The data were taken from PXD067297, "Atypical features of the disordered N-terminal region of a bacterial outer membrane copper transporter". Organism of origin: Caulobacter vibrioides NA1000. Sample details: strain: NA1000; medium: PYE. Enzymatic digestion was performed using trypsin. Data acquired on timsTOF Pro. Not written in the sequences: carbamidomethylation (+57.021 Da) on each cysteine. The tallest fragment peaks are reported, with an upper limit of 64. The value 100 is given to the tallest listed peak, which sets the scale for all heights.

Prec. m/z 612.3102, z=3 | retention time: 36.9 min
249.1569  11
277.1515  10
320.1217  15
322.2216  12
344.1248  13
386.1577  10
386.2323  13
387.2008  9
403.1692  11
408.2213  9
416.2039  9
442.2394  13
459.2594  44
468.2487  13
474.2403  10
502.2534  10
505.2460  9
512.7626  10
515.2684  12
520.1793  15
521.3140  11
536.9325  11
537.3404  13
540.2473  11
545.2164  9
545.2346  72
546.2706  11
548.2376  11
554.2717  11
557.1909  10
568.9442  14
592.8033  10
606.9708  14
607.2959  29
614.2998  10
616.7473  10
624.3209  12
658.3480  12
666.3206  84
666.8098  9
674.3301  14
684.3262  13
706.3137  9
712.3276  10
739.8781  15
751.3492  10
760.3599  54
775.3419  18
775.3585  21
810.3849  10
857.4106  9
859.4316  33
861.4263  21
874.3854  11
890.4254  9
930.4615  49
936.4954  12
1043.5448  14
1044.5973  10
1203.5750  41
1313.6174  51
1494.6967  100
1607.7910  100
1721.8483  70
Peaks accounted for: [(249.1569, "int. LY-CO"), (277.1515, "int. LY"), (545.2346, "y4"), (666.3206, "y11^2+"), (760.3599, "y6"), (775.3419, "b6-NH3"), (859.4316, "y7"), (861.4263, "y14^2+"), (930.4615, "y8"), (1043.5448, "y9"), (1203.5750, "y10"), (1313.6174, "y11-H2O"), (1494.6967, "y12"), (1607.7910, "y13"), (1721.8483, "y14")]
Interpretation: LNLYQCLAVSKPHYE [almost certain]
Elemental formula: C83H127N21O24S
Calculated mass: 1833.9084 Da
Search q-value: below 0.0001
Source protein: Uncharacterized protein (CCNA_00519, A0A0H3C615)
Organism: Caulobacter vibrioides
Measured neutral mass: 1833.909 Da
Cleavage: one end was not made by the enzyme
Stretches of unproven order: S10-K11, P12-E15